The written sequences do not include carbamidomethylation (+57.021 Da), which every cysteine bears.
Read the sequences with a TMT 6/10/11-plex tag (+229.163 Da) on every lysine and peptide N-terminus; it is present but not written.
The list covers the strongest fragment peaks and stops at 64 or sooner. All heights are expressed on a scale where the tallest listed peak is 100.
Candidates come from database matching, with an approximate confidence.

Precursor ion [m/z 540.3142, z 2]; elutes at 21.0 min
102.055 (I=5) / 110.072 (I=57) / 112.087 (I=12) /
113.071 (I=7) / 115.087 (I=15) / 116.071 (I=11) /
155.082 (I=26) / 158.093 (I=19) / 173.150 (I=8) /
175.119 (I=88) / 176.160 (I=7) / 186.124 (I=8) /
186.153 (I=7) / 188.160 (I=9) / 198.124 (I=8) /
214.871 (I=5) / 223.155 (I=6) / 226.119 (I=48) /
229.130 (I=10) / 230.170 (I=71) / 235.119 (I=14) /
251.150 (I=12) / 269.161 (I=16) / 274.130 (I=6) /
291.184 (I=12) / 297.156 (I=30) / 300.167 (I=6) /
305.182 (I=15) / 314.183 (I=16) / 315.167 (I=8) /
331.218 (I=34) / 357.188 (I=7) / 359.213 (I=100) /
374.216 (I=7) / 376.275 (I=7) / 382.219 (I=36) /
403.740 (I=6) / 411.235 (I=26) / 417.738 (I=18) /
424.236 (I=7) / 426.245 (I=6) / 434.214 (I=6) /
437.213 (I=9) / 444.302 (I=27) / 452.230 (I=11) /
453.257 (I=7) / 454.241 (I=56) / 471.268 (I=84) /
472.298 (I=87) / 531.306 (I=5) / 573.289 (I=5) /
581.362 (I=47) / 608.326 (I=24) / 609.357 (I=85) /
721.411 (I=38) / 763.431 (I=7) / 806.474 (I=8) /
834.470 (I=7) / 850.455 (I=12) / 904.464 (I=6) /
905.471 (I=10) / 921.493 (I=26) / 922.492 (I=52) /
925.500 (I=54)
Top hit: ELHPGAAR
ID confidence: very high
Chemical formula: C44[13C]4H79N14[15N]O13 | Monoisotopic mass: 1078.6086 Da | Mass error: +4.8 ppm | Bonds covered: 7 of 7 | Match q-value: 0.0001 | Stretches of unproven order: none
Fragment matches: 359.213: b1, 175.119: y1, 472.298: b2, 609.357: b3, 471.268: y5, 230.170: intact tag, 110.072: immonium H, 454.241: y5-NH3, 226.119: internal PGA, 581.362: a3, 721.411: y7, 382.219: b5²⁺, 331.218: a1, 297.156: internal PGAA, 444.302: a2, 155.082: internal PG, 608.326: y6, 158.093: y1-NH3, 417.738: b6²⁺, 235.119: internal HP, 112.087: immonium R-NH3, 251.150: internal LH, 229.130: y2-NH3, 806.474: a6, 834.470: b6, 357.188: y4-NH3, 374.216: y4, 453.257: b7²⁺, 763.431: b5, 300.167: y3-NH3, 223.155: internal LH-CO, 531.306: parent-H2O²⁺, 102.055: immonium E

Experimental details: Material from Mus musculus was analysed. The sample: material: skeletal muscle. Digestion: trypsin. Instrument used: Q Exactive HF.